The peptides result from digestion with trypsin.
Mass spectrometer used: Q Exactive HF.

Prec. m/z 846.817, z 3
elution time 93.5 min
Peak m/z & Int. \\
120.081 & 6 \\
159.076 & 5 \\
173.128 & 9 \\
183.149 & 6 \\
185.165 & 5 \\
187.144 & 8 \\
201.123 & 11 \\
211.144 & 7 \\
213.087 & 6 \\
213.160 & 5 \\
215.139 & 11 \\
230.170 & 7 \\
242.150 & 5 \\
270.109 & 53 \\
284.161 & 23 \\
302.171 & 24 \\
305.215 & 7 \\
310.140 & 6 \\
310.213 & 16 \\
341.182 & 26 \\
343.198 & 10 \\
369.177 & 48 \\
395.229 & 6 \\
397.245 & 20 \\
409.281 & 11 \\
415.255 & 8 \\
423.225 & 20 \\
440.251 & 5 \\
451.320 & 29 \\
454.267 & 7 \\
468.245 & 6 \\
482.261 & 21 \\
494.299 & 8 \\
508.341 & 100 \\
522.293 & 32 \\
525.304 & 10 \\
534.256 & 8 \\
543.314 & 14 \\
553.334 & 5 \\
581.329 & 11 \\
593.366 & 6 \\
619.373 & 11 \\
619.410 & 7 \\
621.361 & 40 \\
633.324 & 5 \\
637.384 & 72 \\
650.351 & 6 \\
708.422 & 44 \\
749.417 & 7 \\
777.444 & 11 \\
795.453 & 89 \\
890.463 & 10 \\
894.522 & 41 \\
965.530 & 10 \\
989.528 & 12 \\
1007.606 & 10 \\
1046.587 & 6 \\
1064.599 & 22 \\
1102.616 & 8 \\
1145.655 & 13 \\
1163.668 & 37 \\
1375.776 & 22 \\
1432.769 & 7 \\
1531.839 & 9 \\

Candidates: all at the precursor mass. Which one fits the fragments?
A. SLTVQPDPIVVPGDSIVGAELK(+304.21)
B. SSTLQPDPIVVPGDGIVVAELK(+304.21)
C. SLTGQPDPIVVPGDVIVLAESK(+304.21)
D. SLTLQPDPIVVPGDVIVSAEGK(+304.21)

(D)
Matching b and y ions: 3 for A, 1 for B, 3 for C and 17 for D.

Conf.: confident, 99%
Peak labels:
mz,ion
508.341,y2
795.453,y5
637.384,y3
270.109,int. PGD
369.177,int. VPGD
708.422,y4
894.522,y6
621.361,int. PDPIVV
1163.668,b11
522.293,int. PDPIV
451.320,y1
302.171,b3
284.161,b3-H2O
1375.776,y11
1064.599,b10
482.261,int. PGDVI
423.225,int. PDPI
397.245,b4-H2O
310.213,int. PIV
543.314,b5
1145.655,b11-H2O
201.123,b2
619.373,y3-H2O
581.329,int. PGDVIV
215.139,int. LT
409.281,int. PIVV
777.444,y5-H2O
1007.606,y7
525.304,b5-H2O
965.530,b9
343.198,int. TLQ
1531.839,b15
173.128,a2
187.144,int. LT-CO
415.255,b4
211.144,int. PI
305.215,tag ion
1432.769,b14
310.140,int. PDP
183.149,int. PI-CO
213.087,int. PD
1046.587,b10-H2O
242.150,int. LQ
159.076,int. SA
213.160,int. IV
185.165,int. IV-CO
440.251,int. TLQP